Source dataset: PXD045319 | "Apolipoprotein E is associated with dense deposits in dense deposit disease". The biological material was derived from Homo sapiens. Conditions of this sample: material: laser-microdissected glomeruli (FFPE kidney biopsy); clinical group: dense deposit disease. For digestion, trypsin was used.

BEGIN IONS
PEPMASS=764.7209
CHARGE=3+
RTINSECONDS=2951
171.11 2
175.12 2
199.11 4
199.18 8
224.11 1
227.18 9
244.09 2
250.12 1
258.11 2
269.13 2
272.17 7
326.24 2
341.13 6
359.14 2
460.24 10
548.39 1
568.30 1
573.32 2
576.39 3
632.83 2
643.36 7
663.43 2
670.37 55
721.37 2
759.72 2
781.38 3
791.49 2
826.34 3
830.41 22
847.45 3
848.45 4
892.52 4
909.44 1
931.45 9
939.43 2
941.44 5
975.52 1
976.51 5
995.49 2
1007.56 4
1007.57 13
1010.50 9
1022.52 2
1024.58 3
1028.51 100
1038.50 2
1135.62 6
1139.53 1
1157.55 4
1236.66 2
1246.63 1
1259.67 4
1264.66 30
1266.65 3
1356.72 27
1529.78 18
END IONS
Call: LLVLHSQTDQEPTC[Carbamidomethyl]PLGMPR 0.99
Modified residues: carbamidomethylation on C14 | Precursor mass error: +0.3 ppm | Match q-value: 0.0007 | Source protein: Collagen alpha-4(IV) chain (COL4A4, P53420) | Protein positions: 1467-1486 | Termini: one end was not made by the enzyme | Order not shown by the fragments: L4-H5, S6-Q7, T8-D9, G17-M18
Ion assignments: int. LG = 171.11 | y(1) = 175.12 | int. PT = 199.11 | a(2) = 199.18 | b(2) = 227.18 | int. DQ = 244.09 | int. QE = 258.11 | y(2) = 272.17 | b(3) = 326.24 | int. PTC[Carbamidomethyl]-H2O = 341.13 | int. PTC[Carbamidomethyl] = 359.14 | y(4) = 460.24 | a(5) = 548.39 | y(5) = 573.32 | b(5) = 576.39 | b(11)(2+) = 632.83 | y(6) = 670.37 | b(7) = 791.49 | y(7) = 830.41 | y(8) = 931.45 | b(9) = 1007.56 | y(9)-H2O = 1010.50 | y(9) = 1028.51 | b(10) = 1135.62 | y(10)-H2O = 1139.53 | y(10) = 1157.55 | a(11) = 1236.66 | b(11) = 1264.66